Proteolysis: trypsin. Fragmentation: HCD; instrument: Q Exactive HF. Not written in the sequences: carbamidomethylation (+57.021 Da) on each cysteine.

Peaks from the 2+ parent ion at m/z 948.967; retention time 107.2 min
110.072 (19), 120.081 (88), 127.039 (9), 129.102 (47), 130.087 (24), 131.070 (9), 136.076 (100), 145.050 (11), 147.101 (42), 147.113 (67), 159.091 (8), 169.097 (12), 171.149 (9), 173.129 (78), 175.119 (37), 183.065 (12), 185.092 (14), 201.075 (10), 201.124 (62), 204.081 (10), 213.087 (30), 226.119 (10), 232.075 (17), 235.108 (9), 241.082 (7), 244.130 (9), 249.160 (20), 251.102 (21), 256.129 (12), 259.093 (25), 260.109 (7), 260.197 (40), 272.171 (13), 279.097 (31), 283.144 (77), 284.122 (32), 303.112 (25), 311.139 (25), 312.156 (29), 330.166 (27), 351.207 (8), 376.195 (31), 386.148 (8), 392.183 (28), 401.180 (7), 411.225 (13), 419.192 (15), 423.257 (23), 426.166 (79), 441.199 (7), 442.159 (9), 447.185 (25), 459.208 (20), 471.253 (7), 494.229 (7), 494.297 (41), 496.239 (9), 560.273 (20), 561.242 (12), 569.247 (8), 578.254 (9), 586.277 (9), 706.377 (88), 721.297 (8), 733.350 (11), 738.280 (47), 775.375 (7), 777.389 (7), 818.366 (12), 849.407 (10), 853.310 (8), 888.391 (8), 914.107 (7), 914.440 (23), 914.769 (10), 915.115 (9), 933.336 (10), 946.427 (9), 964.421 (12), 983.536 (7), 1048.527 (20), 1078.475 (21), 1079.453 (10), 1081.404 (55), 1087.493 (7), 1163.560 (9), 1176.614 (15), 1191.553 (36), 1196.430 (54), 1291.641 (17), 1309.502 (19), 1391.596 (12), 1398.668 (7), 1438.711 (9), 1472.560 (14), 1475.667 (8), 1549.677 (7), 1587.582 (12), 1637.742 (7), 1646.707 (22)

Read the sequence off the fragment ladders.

Given a precursor m/z of 948.967 and a charge of 2+, the neutral mass equals 1895.919 Da.

y series | from C-terminus | start H2O + H+ (19.018):
y1 147.113: +128.095 = K
y2 260.197: +113.084 = L/I
y3 423.257: +163.060 = Y
y4 494.297: +71.040 = A
y6 706.377: +212.080 = perhaps D + P (order unknown)
y(n) 1048.527: +342.150 = a gap, not read here
y(n) 1176.614: +128.087 = K
y(n) 1291.641: +115.027 = D
y(n) 1438.711: +147.070 = F
From the last y ion to the whole peptide (MH+): 458.22 = a gap, not read here

From the N-terminus, the b series, with one proton (1.007) as its origin:
b2 201.124: +200.117 = perhaps L/I + S, or T + V (order unknown)
b3 330.166: +129.042 = E
b4 459.208: +129.042 = E
b6 721.297: +262.089 = perhaps D + F, or M + M (order unknown)
b7 849.407: +128.110 = K
b8 964.421: +115.014 = D
b9 1078.475: +114.054 = N
b10 1191.553: +113.078 = L/I
b(n) 1637.742: +446.189 = a gap, not read here
Gap between the last b ion and the whole peptide (MH+, less water): 241.17 = perhaps K + L/I (order unknown)

Result: [200.117 Da]EEFDKDNL[212.080 Da]AYLK, incomplete where a mass is shown. Any L could be I.

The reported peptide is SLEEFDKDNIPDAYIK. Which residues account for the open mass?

The gap of 200.117 is SL, calculated 200.116.
The gap of 212.080 is PD, calculated 212.080.
Its calculated mass is 1895.915 Da, and the precursor gives 1895.919.

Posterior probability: 0.99
Assigned peaks: 120.08 = immonium F; 129.10 = y1-H2O; 130.09 = y1-NH3; 136.08 = immonium Y; 147.11 = y1; 173.13 = a2; 201.12 = b2; 260.20 = y2; 284.12 = internal-PDA; 312.16 = b3-H2O; 330.17 = b3; 423.26 = y3; 441.20 = b4-H2O; 447.19 = internal-PDAY; 459.21 = b4; 471.25 = internal-KDNI; 494.30 = y4; 560.27 = internal-PDAYI; 706.38 = y6; 721.30 = b6; 775.38 = y13-H2O++; 849.41 = b7; 946.43 = b8-H2O; 964.42 = b8; 1048.53 = y9; 1078.48 = b9; 1163.56 = a10; 1176.61 = y10; 1191.55 = b10; 1291.64 = y11; 1438.71 = y12; 1637.74 = b14
Likely co-fragmented peptide: FYDYLDMPDCSDSNR/2 at m/z 949.38, with 175.12 = y1; 311.14 = b2; 376.20 = y3; 426.17 = b3; 578.25 = y5; 738.28 = y6; 853.31 = y7; 1081.40 = y9; 1196.43 = y10